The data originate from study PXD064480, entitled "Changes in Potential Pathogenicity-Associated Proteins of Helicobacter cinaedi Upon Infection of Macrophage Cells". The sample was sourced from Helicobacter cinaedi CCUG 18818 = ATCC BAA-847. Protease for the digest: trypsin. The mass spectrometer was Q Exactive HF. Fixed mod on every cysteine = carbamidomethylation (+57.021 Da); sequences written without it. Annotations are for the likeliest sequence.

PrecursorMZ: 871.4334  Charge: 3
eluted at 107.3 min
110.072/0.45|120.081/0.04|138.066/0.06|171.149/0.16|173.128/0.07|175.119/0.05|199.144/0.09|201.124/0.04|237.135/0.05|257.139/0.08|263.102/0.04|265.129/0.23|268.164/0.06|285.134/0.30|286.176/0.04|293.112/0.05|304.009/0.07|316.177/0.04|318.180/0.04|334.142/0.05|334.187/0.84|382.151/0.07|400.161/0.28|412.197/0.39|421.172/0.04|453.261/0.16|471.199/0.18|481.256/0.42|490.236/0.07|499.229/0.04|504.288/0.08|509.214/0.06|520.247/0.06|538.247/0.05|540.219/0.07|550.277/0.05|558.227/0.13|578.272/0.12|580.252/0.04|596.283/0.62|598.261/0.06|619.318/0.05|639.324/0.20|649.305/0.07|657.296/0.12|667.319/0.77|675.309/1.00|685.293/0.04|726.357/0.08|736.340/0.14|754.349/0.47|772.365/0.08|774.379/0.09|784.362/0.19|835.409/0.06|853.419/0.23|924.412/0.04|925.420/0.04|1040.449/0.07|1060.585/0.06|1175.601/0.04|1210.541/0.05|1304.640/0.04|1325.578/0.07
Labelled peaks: {"175.119": "y_1 +R", "504.288": "y_4 +SNK", "619.318": "y_5 +D", "1060.585": "y_9", "1175.601": "y_10 +D", "1304.640": "y_11 +E", "199.144": "b_2 +VV", "286.176": "b_3 +S", "268.164": "b_3-H2O", "171.149": "a_2", "120.081": "immonium F"}
Match: VVSIEYEVFNQEDNTLLDSNKR (90%)
PTMs: none | Molecular formula: C113H178N30O41 | Matched intensity: 7% | Backbone bonds with an ion: 8 of 21 | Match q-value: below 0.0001 | Protein match: Peptidyl-prolyl cis-trans isomerase (slyD, A0AAI8MMQ7) | Position in protein: 7-28 | Neutral mass: 2611.278 Da | Order not shown by the fragments: I4-Q11, N14-L17, S19-K21